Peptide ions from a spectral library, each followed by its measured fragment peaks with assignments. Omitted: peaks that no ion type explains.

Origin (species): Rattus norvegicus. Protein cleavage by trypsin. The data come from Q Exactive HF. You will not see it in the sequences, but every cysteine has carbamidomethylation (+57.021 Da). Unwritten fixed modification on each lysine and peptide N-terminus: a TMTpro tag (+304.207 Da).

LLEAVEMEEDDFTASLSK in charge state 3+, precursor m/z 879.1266
120.081	423	imm. F
173.128	32	internal SL-CO
201.123	40	internal SL
229.118	49	internal VE
231.113	33	internal FT-H2O
241.082	39	internal EE-H2O
249.124	36	internal FT
259.093	46	internal EE
261.091	120	internal EM
305.215	162	tag ion
372.122	31	internal EME-H2O
390.133	47	internal EME
390.304	76	a1
418.299	304	b1
451.320	574	y1
489.147	49	internal EEDD
531.383	248	b2
538.352	811	y2
651.437	225	y3
660.425	324	b3
731.462	608	b4
738.469	374	y4
802.538	45	a5
809.506	266	y5
830.531	818	b5
910.554	174	y6
931.580	35	a6
959.575	999	b6
1057.619	30	y7
1090.615	279	b7
1219.660	209	b8
1348.700	93	b9
1463.729	60	b10
1578.752	137	b11
Reliability: confident, 99%